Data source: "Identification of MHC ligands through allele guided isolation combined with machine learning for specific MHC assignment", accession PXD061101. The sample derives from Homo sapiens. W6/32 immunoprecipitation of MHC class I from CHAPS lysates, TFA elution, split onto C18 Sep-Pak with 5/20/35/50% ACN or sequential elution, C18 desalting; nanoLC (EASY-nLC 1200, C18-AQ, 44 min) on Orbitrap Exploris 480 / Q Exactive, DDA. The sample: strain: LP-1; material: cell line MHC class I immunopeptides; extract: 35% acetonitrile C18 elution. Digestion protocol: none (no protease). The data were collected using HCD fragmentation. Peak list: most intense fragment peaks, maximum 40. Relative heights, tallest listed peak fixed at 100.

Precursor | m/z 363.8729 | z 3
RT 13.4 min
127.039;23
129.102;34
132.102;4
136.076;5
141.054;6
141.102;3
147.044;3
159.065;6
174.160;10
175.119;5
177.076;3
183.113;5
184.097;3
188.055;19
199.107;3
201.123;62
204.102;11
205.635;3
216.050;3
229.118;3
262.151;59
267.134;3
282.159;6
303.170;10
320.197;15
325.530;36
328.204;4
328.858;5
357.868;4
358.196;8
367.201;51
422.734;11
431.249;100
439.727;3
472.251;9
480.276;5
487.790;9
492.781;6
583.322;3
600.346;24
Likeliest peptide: DLKSRLDSR
Confidence: 99%
Runners-up: none in contention
Mods: none
Molecular formula: C44H80N16O16
Error: +2.8 ppm
Explained intensity: 65%
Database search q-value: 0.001
Species: Homo sapiens
Order not fixed by the main ion series: S4-R5, L6-D7
Fragment assignments: {"175.119": "y1", "201.123": "a2", "229.118": "b2", "262.151": "y2", "325.530": "y8^3", "357.868": "prec-H2O^3", "358.196": "prec-NH3^3", "367.201": "y6^2", "422.734": "y7-NH3^2", "431.249": "y7^2", "472.251": "y4-H2O", "487.790": "y8^2", "583.322": "b5-NH3", "600.346": "b5"}